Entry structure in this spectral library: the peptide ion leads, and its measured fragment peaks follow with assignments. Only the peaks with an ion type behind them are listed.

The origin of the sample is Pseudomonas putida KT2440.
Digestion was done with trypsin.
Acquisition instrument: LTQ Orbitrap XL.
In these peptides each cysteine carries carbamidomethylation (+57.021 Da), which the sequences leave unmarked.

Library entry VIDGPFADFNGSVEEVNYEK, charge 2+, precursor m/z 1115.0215
185.16 30 a2
276.16 5 y2
431.19 16 int(PFAD)
439.22 21 y3
553.26 70 y4
652.33 27 y5
781.37 27 y6
910.42 37 y7
922.92 21 y16²⁺
923.42 28 y16²⁺ M+1
1009.48 15 y8
1096.52 5 y9
1153.54 76 y10
1267.58 52 y11
1414.65 49 y12
1529.68 100 y13
1600.71 47 y14
Match probability: 99%

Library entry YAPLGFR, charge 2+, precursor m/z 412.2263
70.07 59 immonium P
86.10 100 immonium L/I
120.08 2 immonium F
136.08 36 immonium Y
175.12 5 y1
207.11 30 a2
235.11 5 b2
295.18 48 y5²⁺
379.21 16 y3
492.29 14 y4
589.34 32 y5
Match probability: 98%